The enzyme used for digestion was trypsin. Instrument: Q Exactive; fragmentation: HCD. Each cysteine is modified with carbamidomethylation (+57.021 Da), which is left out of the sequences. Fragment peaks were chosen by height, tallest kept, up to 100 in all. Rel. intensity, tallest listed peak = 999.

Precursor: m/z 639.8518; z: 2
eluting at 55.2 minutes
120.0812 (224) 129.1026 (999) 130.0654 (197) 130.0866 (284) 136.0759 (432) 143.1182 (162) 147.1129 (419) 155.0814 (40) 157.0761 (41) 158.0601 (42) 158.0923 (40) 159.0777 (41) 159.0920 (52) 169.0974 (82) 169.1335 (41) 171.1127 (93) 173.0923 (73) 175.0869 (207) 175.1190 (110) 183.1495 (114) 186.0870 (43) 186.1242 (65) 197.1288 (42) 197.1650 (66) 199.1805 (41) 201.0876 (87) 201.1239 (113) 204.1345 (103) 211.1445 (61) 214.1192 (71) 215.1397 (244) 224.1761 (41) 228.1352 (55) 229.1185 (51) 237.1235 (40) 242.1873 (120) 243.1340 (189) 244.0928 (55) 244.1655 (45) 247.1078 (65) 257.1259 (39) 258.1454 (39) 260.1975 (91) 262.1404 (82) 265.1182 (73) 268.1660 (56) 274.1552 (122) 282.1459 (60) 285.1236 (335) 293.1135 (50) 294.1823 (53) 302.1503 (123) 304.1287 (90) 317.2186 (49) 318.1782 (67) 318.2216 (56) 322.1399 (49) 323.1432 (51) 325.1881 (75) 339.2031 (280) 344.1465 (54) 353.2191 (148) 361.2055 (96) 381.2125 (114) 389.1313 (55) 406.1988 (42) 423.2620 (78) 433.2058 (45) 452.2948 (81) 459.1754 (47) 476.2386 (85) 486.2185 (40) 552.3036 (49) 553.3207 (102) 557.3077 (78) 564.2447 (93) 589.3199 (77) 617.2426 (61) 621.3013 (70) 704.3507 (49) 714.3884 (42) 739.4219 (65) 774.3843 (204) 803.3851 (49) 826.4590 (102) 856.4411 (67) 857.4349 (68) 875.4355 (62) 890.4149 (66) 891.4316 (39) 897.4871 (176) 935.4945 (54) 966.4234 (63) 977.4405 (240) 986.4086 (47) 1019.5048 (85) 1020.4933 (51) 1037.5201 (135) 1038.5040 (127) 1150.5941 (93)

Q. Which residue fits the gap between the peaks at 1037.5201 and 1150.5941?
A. The difference is 113.0740, which corresponds to leucine or isoleucine (L/I), residue mass 113.0841.

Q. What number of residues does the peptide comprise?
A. The peptide is 10 residues long.

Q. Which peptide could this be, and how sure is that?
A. KLENELEYLK (99%)

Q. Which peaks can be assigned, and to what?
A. 147.1129 -> y1 | 260.1975 -> y2 | 423.2620 -> y3 | 552.3036 -> y4 | 1037.5201 -> y8 | 1150.5941 -> y9 | 242.1873 -> b2 | 856.4411 -> b7 | 1019.5048 -> b8 | 129.1026 -> y1-H2O | 130.0866 -> y1-NH3 | 1020.4933 -> y8-NH3 | 224.1761 -> b2-H2O | 353.2191 -> b3-H2O | 406.1988 -> internal LEY | 486.2185 -> internal LENE | 136.0759 -> Y immonium